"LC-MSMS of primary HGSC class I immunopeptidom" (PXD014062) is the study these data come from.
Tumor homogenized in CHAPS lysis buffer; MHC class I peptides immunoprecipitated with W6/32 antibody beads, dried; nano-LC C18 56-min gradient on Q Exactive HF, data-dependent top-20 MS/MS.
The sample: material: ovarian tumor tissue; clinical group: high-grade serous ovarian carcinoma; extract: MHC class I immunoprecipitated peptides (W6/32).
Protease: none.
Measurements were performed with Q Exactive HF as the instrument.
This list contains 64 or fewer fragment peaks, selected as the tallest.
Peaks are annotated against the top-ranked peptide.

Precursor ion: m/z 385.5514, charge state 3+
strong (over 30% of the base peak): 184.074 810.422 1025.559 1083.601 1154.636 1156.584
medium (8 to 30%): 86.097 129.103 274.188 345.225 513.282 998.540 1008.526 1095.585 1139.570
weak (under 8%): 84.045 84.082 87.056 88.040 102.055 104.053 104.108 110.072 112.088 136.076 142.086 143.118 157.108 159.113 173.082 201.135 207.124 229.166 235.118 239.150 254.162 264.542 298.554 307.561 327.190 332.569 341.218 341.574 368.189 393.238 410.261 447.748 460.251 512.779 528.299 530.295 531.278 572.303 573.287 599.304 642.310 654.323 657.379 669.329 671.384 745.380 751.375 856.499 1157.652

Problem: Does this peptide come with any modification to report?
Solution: No, there is none to report.

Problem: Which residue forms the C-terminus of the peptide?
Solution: The residue is alanine (A).

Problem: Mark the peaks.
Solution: {"345.225": "y3 +VRA", "460.251": "y4 +D", "745.380": "y7 +PST", "998.540": "y9 +PR", "254.162": "b2 +RP", "410.261": "b3 +R", "810.422": "b7", "393.238": "b3-NH3", "1154.636": "parent", "88.040": "imm(D)", "112.088": "imm(R-NH3)"}

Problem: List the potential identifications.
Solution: RPRPSTDVRA
Match probability: 0.99

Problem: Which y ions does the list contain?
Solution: y3, y4, y7 and y9.

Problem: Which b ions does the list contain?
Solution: b2, b3 and b7.